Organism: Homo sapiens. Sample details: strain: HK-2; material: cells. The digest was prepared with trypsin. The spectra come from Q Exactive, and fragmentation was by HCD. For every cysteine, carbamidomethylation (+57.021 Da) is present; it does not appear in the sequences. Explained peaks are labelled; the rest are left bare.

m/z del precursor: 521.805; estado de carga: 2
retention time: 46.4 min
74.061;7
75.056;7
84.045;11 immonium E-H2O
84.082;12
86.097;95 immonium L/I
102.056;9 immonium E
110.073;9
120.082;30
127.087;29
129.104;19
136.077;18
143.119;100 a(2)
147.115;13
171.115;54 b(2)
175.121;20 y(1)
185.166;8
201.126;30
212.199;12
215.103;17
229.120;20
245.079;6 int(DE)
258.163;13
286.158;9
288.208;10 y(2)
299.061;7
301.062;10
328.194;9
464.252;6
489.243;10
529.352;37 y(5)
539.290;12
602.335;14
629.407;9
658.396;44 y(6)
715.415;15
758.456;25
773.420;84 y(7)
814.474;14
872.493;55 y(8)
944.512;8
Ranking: {"GIVDEGALLR": "99%"}
PTMs: none | Molecular formula: C45H79N13O15 | Calculated monoisotopic mass: 1041.5819 Da | Matched intensity: 57% | Protein match: D-3-phosphoglycerate dehydrogenase (PHGDH, O43175) | Peptide ends: one end was not made by the enzyme | Order not shown by the fragments: G1-I2, G6-L8